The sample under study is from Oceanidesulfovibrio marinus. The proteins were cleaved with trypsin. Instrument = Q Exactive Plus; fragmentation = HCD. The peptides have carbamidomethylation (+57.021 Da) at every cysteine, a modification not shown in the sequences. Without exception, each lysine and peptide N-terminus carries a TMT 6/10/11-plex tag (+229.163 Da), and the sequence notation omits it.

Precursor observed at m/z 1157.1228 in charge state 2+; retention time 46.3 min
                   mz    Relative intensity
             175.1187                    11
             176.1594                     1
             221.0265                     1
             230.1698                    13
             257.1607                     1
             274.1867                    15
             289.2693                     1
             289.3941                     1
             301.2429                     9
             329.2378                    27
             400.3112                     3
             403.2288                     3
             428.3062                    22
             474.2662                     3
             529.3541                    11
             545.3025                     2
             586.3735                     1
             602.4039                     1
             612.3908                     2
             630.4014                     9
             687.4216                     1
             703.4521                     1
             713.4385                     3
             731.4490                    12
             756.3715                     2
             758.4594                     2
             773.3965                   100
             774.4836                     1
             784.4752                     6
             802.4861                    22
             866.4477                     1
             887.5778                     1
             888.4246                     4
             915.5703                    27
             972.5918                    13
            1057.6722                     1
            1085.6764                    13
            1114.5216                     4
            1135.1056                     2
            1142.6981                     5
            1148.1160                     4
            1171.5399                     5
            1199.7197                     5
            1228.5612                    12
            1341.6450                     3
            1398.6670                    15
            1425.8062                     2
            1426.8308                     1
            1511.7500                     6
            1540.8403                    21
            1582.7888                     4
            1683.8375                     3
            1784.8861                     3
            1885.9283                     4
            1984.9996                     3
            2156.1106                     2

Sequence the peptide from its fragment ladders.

The precursor m/z of 1157.1228 at charge 2+ translates to a neutral mass of 2312.231 Da.

Take water plus a proton (19.018) as the start and read the y series from the C-terminus:
y1 175.1187: +156.1009 = R
y2 274.1867: +99.0680 = V
y3 403.2288: +129.0421 = E
y4 474.2662: +71.0374 = A
y5 545.3025: +71.0363 = A
y7 773.3965: +228.0940 = possibly D + L/I, or E + V, or M + P, or N + N
y8 888.4246: +115.0281 = D
y10 1114.5216: +226.0970 = possibly E + P
y11 1171.5399: +57.0183 = G
y12 1228.5612: +57.0213 = G
y13 1341.6450: +113.0838 = L/I
y14 1398.6670: +57.0220 = G
y15 1511.7500: +113.0830 = L/I
y16 1582.7888: +71.0388 = A
y17 1683.8375: +101.0487 = T
y18 1784.8861: +101.0486 = T
y19 1885.9283: +101.0422 = T
y20 1984.9996: +99.0713 = V
Remaining mass between the last y ion and MH+: 328.24 = V with the terminal +229.16

b ions, from the N-terminus, starting at a proton (1.007):
b1 329.2378: +328.2305 = V with the terminal +229.16
b2 428.3062: +99.0684 = V
b3 529.3541: +101.0479 = T
b4 630.4014: +101.0473 = T
b5 731.4490: +101.0476 = T
b6 802.4861: +71.0371 = A
b7 915.5703: +113.0842 = L/I
b8 972.5918: +57.0215 = G
b9 1085.6764: +113.0846 = L/I
b10 1142.6981: +57.0217 = G
b11 1199.7197: +57.0216 = G
b13 1425.8062: +226.0865 = possibly E + P
b14 1540.8403: +115.0341 = D

Putting the steps together: VVTTTALGLGG[gap 226.0865]D[gap 228.0940]AAEVR. This is not a full sequence. Mass does not tell L from I, so L stands for either.

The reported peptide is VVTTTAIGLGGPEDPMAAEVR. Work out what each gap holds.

PE weighs 226.095, for the gap of 226.0865.
PM weighs 228.093, for the gap of 228.0940.
Peptide mass: 2312.225 Da (calculated).

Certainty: 0.99
Interpreted peaks: [(773.3965, "y7"), (915.5703, "b7"), (329.2378, "b1"), (428.3062, "b2"), (802.4861, "b6"), (1540.8403, "b14"), (1398.6670, "y14"), (274.1867, "y2"), (230.1698, "tag ion"), (972.5918, "b8"), (1085.6764, "b9"), (1228.5612, "y12"), (731.4490, "b5"), (529.3541, "b3"), (175.1187, "y1"), (301.2429, "a1"), (630.4014, "b4"), (1511.7500, "y15"), (784.4752, "b6-H2O"), (1171.5399, "y11"), (1142.6981, "b10"), (1199.7197, "b11"), (1148.1160, "precursor-H2O++"), (1582.7888, "y16"), (1885.9283, "y19"), (888.4246, "y8"), (1114.5216, "y10"), (713.4385, "b5-H2O"), (1341.6450, "y13"), (1984.9996, "y20"), (474.2662, "y4"), (1683.8375, "y17"), (403.2288, "y3"), (400.3112, "a2"), (1784.8861, "y18"), (612.3908, "b4-H2O"), (545.3025, "y5"), (756.3715, "y15++"), (1425.8062, "b13"), (887.5778, "a7"), (602.4039, "a4"), (703.4521, "a5"), (257.1607, "y2-NH3")]